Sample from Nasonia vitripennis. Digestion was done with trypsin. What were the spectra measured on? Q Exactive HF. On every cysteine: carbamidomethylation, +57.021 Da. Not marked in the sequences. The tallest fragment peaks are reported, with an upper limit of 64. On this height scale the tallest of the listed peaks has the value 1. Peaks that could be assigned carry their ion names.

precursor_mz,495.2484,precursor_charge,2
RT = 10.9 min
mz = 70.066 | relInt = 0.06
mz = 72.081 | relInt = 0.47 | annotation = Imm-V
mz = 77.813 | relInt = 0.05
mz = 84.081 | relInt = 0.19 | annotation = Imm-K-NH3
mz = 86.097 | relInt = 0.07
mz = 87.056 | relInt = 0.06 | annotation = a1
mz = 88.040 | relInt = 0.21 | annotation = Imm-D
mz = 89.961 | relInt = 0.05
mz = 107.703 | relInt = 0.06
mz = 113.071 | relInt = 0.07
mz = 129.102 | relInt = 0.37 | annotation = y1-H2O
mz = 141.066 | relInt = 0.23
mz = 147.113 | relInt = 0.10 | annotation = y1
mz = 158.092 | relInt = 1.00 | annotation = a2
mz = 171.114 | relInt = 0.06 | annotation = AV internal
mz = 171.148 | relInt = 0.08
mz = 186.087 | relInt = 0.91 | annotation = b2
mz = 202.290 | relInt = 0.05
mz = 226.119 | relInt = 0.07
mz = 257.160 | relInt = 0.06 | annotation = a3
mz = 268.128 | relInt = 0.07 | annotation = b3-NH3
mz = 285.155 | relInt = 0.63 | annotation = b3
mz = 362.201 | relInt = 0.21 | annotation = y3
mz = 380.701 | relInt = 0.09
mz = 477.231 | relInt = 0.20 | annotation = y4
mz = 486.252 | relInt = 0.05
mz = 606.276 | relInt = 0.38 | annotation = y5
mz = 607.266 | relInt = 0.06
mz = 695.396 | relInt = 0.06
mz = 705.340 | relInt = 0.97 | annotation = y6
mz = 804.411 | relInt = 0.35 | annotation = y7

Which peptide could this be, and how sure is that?
NAVVEDSQK
Estimated probability: 99%

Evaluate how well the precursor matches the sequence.
With a calculated m/z of 495.2485, the error comes to -0.3 ppm.

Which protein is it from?
14-3-3 protein zeta (A0A7M7QM96), residues 141 to 149 (shared; other genes: 1).

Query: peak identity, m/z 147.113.
At m/z 147.113 the ion is y1, which denotes the last residue (K), charge 1+.

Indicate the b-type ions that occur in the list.
b2 and b3.